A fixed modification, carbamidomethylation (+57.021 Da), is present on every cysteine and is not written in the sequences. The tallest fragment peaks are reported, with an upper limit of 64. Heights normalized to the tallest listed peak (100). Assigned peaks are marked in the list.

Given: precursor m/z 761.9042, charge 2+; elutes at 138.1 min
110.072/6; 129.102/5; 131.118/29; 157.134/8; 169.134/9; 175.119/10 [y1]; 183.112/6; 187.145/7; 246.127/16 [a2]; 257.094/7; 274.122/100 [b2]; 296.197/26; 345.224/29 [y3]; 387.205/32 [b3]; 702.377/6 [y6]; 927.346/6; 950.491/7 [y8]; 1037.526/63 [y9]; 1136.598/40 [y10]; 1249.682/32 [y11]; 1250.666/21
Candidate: LCLVSTFLEDGIR
ID confidence: probable, 90%
Other possibilities: none found
Chemical formula: C67H111N17O21S | Calculated mass: 1521.7861 Da | Precursor error: +5.1 ppm | Share of listed intensity explained: 72% | Taxon: Caenorhabditis elegans

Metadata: The biological material was derived from Caenorhabditis elegans. Conditions of this sample: material: whole animals, neuronal proteins labelled by TurboID; genotype: pkc-1(nj3) loss of function; pan-neuronal TurboID; time: young adult; extract: streptavidin-enriched proteins, total peptides. Protease used: trypsin. Fragment spectra were generated by HCD and measured on Q Exactive HF.